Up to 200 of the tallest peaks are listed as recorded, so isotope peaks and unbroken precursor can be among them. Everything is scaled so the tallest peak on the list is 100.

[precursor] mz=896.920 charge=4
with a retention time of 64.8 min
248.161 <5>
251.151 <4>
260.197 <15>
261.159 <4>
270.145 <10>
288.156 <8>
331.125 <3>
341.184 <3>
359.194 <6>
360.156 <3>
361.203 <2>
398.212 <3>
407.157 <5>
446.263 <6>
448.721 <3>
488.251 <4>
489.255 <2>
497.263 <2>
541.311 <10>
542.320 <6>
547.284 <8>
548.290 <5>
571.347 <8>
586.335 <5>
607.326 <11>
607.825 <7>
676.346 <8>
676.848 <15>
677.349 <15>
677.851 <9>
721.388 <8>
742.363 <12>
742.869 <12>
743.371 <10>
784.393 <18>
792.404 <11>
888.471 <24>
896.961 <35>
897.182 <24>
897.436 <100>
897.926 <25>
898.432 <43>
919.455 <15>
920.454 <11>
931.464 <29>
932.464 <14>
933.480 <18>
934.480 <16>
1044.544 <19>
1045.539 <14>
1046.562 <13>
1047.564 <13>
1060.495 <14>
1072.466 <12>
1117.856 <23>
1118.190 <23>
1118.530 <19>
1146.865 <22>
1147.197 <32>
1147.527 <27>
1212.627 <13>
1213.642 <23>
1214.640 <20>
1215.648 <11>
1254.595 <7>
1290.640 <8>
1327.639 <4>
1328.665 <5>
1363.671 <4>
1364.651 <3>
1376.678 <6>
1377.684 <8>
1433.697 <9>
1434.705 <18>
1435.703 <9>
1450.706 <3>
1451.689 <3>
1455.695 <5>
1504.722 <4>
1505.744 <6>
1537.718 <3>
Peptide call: M[Oxidation]GCLLKFSGDLDDQTCREDLHFLFSNHGEIK, 90%
PTMs: oxidation on M1 | Share of listed intensity explained: 22% | Backbone bonds with an ion: 9 of 30 | Protein: Lupus La protein homolog (Ssb, P32067) | Protein positions: 229-259 | Protein's organism: Mus musculus | Observed mass: 3583.651 Da
Annotated peaks: 1147.197: b30+++ 13C; 931.464: y8; 1147.527: b30+++ 13C2; 1146.865: b30+++; 1044.544: y9; 784.393: y7; 260.197: y2; 932.464: y8 13C; 1045.539: y9 13C; 1072.466: b19++; 721.388: y12++; 446.263: y4; 1328.665: y11; 407.157: int. FSGD; 448.721: b8++

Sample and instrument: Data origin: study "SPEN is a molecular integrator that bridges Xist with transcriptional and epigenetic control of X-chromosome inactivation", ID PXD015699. In terms of species, the sample is from Mus musculus. Sample conditions: material: nuclear extract; extract: GFP-trap immunoprecipitate. Proteins were subjected to digestion with trypsin. The spectra come from Q Exactive HF-X, and fragmentation was by HCD.